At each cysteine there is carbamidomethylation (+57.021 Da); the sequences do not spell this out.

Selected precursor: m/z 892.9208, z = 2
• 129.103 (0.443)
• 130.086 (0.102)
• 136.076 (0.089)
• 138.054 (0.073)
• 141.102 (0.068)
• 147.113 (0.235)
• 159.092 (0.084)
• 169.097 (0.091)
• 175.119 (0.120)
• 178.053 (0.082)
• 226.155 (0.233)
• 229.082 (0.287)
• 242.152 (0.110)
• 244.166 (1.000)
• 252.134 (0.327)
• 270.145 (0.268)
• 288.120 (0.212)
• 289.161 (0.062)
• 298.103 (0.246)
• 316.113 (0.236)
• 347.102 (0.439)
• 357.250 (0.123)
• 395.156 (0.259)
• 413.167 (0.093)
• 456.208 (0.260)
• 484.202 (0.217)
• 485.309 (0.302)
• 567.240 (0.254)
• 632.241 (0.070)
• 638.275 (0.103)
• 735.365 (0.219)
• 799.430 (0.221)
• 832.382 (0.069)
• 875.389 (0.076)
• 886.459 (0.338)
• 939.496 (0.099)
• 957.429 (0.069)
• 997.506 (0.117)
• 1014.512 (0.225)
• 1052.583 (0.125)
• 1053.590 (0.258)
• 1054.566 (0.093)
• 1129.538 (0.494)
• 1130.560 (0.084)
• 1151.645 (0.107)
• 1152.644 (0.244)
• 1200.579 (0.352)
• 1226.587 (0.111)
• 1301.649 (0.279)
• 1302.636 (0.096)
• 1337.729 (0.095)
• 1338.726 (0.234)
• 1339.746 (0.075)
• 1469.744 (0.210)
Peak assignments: y1 at 147.113, y2 at 244.166, y3 at 357.250, y5 at 485.309, y9 at 799.430, y10 at 886.459, y11 at 1014.512, y12 at 1129.538, y13 at 1200.579, y16²⁺ at 735.365, b2 at 229.082, b3 at 316.113, b4 at 413.167, b5 at 484.202, y1-H2O at 129.103, y1-NH3 at 130.086, y2-H2O at 226.155, y11-NH3 at 997.506, b3-H2O at 298.103, b4-H2O at 395.156, b6-H2O at 567.240, b7-H2O at 638.275, a3 at 288.120, a5 at 456.208, PA-CO internal at 141.102, PA internal at 169.097, GAL internal at 242.152, PAT-H2O internal at 252.134, PAT internal at 270.145
Proposed peptide: (+42.01)-ADSPATADQSGAGEGALPK 99%
PTMs: acetylation on the N-terminus
Mass error: +2.6 ppm
Bond coverage: 13 of 18
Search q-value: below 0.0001
Source protein: Valine--tRNA ligase (DPMN_092184, A0A9D4R1F4)
Species: Dreissena polymorpha
Neutral mass: 1783.827 Da

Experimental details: Sample organism: Dreissena polymorpha. Proteins were digested with trypsin. The instrument in this experiment was Q Exactive.